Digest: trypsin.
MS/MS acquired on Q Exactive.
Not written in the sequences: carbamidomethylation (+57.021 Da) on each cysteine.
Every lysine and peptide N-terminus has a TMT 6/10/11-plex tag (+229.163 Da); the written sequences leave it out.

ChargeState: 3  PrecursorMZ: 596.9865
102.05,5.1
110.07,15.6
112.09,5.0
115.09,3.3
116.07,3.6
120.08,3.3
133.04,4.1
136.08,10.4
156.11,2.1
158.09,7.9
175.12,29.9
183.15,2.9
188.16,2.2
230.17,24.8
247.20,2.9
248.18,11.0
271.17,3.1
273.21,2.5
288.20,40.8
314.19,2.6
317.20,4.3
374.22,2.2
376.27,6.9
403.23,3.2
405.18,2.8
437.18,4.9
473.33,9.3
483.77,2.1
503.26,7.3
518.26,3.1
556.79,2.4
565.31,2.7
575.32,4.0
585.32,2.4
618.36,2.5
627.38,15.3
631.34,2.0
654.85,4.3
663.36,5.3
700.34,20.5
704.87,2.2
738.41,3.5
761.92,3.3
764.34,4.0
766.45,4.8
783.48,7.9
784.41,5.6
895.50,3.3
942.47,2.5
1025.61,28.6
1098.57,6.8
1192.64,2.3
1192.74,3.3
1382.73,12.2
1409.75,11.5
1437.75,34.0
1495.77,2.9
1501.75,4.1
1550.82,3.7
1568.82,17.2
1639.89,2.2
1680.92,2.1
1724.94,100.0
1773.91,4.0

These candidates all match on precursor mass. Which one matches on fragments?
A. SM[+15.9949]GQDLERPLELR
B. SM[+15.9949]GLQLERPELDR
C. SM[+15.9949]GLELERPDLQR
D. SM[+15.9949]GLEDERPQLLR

SM[+15.9949]GQDLERPLELR, choice A. Matched b and y ions: 10 for A, 4 for B, 3 for C and 5 for D.

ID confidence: 99%
Assignments:
y(1)	175.12
y(2)	288.20
y(5)	627.38
y(5) 2+	314.19
y(6)	783.48
y(8)	1025.61
y(11) 2+	663.36
b(1)	317.20
b(5)	764.34
b(11)	1501.75
y(1)-NH3	158.09
y(2)-NH3	271.17
y(6)-NH3	766.45
y(7)-NH3	895.50
b(4)-CH4SO	585.32
b(5)-CH4SO	700.34
b(7)-CH4SO	942.47
b(8)-CH4SO	1098.57
b(11)-CH4SO	1437.75
imm(E)	102.05
imm(R-NH3)	112.09
intact tag	230.17